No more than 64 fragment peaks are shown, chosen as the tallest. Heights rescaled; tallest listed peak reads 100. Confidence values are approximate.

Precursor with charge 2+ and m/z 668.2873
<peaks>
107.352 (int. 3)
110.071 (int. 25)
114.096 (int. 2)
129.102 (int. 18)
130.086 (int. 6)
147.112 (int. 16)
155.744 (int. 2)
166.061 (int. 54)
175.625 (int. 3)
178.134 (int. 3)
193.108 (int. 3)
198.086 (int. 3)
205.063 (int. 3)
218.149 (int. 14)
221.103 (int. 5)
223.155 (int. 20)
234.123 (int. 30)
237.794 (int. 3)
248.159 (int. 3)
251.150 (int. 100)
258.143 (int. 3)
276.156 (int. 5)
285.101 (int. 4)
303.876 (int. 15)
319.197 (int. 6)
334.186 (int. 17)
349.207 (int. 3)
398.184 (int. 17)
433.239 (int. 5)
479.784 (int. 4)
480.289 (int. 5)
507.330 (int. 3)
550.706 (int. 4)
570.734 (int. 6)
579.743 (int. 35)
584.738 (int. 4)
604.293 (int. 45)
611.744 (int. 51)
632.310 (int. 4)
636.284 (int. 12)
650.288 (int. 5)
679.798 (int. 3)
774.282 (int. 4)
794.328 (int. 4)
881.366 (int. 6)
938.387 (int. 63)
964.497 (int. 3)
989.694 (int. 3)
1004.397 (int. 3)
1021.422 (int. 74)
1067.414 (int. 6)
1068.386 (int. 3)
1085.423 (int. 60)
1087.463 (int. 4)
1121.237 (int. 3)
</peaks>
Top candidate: none found

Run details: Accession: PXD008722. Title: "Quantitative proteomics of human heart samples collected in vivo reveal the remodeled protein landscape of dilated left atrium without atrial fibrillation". The specimen is from Homo sapiens. Sample conditions: material: right atrium biopsy; clinical group: mitral valve regurgitation; fraction: 12. The proteins were cleaved with trypsin. The instrument in this experiment was Q Exactive; ions were fragmented by HCD.